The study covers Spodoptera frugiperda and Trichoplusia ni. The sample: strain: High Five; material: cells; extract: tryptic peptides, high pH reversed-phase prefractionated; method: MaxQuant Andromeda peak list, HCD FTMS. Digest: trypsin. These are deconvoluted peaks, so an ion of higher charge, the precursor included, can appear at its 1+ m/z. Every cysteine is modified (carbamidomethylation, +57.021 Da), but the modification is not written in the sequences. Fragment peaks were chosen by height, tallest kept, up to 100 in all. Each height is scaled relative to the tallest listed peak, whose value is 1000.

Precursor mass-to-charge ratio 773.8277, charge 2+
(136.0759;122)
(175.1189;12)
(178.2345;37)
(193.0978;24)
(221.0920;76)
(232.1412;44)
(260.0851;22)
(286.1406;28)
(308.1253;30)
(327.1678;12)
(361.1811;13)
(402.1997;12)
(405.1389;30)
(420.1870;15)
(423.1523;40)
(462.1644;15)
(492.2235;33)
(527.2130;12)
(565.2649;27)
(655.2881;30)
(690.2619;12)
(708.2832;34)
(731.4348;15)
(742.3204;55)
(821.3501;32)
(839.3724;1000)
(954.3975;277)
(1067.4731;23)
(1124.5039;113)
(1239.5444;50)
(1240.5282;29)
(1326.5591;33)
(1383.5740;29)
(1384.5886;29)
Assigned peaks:
y1+ +R: 175.1189
y2+ +G: 232.1412
y3+ +E: 361.1811
y4+ +M: 492.2235
y5+ +Y: 655.2881
y6+ +S: 742.3204
y7+ +P: 839.3724
y7++: 420.1870
y8+ +D: 954.3975
y9+ +L: 1067.4731
y10+ +G: 1124.5039
y11+ +D: 1239.5444
y12+ +S: 1326.5591
y13+ +G: 1383.5740
b2+ +YG: 221.0920
b3+ +S: 308.1253
b4+ +D: 423.1523
b7+ +GLD: 708.2832
y7-H2O+: 821.3501
b4-H2O+: 405.1389
b5-H2O+: 462.1644
b7-H2O+: 690.2619
a2+: 193.0978
int(DGL): 286.1406
imm(Y): 136.0759
y13+ isotope: 1384.5886
Top candidate: YGSDGLDPSYMEGR
Estimated confidence: near certain, 99%
Other candidates: nothing close
Bond coverage: 13 of 13
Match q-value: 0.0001
Observed mass: 1545.641 Da